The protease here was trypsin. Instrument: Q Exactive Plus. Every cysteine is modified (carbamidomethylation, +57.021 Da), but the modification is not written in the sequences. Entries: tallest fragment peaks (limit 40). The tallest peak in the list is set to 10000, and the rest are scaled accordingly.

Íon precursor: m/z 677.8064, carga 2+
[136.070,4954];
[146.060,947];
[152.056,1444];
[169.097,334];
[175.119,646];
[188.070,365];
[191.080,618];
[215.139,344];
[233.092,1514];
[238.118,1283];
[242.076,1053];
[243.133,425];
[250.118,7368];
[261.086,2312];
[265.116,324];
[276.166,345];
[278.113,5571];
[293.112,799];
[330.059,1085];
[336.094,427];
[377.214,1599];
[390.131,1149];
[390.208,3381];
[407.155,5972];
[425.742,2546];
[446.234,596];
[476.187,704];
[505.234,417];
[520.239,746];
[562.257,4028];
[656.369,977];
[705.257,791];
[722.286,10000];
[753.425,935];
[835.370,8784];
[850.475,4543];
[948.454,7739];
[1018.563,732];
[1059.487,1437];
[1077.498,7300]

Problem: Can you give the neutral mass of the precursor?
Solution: With 1.00728 as the proton mass, (m/z − 1.00728) × 2 = 1353.598 Da.

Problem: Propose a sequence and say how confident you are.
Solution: NYELLCGDNTR
How sure: 99%

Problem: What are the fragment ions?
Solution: 175.119 (y1), 215.139 (int EL-CO), 243.133 (int EL), 250.118 (a2), 261.086 (b2-NH3), 265.116 (int YE-CO), 276.166 (y2), 278.113 (b2), 293.112 (int YE), 390.131 (b3-NH3), 390.208 (y3), 407.155 (b3), 505.234 (y4), 520.239 (b4), 562.257 (y5), 705.257 (y6-NH3), 722.286 (y6), 835.370 (y7), 948.454 (y8), 1059.487 (y9-H2O), 1077.498 (y9)

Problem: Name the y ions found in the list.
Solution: y1, y2, y3, y4, y5, y6, y7, y8 and y9.

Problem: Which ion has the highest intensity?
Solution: mz=722.286; ion=y6; description=the last 6 residues (CGDNTR), charge 1+